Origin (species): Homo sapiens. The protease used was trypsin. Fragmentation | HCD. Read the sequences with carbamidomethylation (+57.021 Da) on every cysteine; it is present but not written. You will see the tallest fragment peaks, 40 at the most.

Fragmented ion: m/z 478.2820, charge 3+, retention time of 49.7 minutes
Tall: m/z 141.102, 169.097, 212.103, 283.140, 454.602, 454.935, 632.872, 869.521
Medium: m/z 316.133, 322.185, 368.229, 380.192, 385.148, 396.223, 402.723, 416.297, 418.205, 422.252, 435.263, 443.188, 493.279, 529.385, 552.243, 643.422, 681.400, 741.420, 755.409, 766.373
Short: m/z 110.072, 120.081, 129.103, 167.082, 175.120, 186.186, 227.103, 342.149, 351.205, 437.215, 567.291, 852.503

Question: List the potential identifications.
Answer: APPNALPENLLRK
Estimated probability: 0.99
Also possible: n/a

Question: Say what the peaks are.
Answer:
- 416.297: y3
- 529.385: y4
- 643.422: y5
- 869.521: y7
- 435.263: y7++
- 632.872: y11++
- 422.252: y11+++
- 681.400: y12++
- 454.602: y12+++
- 169.097: b2
- 380.192: b4
- 129.103: y1-H2O
- 141.102: a2
- 212.103: internal PN
- 227.103: internal PE
- 283.140: internal PNA
- 396.223: internal PNAL
- 493.279: internal PPNAL
- 454.935: y12+++ isotope